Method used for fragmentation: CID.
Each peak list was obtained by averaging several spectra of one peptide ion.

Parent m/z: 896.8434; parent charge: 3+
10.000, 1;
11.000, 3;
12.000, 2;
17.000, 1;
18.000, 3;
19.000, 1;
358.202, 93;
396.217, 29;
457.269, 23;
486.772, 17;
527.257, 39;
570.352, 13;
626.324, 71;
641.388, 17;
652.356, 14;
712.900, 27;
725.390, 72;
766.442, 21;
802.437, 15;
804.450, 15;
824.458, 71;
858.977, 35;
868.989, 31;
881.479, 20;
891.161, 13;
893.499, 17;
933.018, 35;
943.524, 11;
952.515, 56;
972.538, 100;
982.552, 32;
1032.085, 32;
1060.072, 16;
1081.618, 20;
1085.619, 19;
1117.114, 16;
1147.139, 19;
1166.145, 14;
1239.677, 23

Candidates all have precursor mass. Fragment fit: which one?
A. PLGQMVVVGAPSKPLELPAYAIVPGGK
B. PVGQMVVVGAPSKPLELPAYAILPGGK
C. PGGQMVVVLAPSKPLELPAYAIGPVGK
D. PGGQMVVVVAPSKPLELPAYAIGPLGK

(A)
For the b and y ions, the match counts are 27 for A, 2 for B, 14 for C and 0 for D.

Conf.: 99%
Fragment annotation: y4 358.202; b4 396.217; y5 457.269; y10^2 486.772; b5 527.257; y6 570.352; b6 626.324; y7 641.388; PSKPLE internal 652.356; y14^2 712.900; b7 725.390; b16^2 802.437; y8 804.450; b8 824.458; b17^2 858.977; y17^2 868.989; b9 881.479; parent-17^3 891.161; y19^2 933.018; b10 952.515; y10 972.538; y20^2 982.552; y21^2 1032.085; b21^2 1060.072; y22^2 1081.618; y11 1085.619; y23^2 1147.139; b23^2 1166.145; y25^2 1239.677